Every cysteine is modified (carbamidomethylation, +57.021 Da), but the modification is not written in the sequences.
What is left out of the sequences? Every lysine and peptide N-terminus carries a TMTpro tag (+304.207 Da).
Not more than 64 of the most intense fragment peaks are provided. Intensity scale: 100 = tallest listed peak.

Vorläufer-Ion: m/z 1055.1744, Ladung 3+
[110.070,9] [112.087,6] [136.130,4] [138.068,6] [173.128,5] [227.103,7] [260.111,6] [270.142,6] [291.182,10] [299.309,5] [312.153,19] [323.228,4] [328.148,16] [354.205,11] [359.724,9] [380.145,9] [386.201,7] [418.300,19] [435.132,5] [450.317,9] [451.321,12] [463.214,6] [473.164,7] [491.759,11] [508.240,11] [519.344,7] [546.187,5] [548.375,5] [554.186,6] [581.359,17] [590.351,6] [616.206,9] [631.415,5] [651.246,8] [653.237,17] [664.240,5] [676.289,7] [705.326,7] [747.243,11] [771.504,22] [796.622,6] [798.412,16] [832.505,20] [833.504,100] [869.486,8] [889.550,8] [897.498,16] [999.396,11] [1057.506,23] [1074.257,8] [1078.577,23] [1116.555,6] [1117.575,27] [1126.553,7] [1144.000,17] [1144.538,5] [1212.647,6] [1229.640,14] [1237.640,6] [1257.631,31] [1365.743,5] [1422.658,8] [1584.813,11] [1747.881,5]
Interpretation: LYCGVCSLPTEYCEYMPDVAK
Confidence: 0.90
Calculated monoisotopic mass: 3162.5031 Da; Explained intensity: 45%; Bond coverage: 9 of 20; Residues the ladder does not order: C3-G4, P9-M16, P17-A20
Peak annotations:
312.153,int. PDV
328.148,int. PTE
359.724,y4-H2O++
418.300,b1+
451.321,y1+
581.359,b2+
616.206,int. YCEY
651.246,int. PTEYC
798.412,b4+
833.504,y5+
869.486,a5+
897.498,b5+
1057.506,b6+
1116.555,a7+
1126.553,b7-H2O+
1144.538,b7+
1229.640,a8+
1257.631,b8+

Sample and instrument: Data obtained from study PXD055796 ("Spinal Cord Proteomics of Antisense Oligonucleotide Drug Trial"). The sample analysed here came from Homo sapiens. Sample conditions: run type: fraction series; material: spinal cord tissue; extract: high-pH reversed-phase peptide fraction; fraction: 86. Protease used: trypsin. Fragmentation was carried out by HCD, with Orbitrap Astral as the instrument.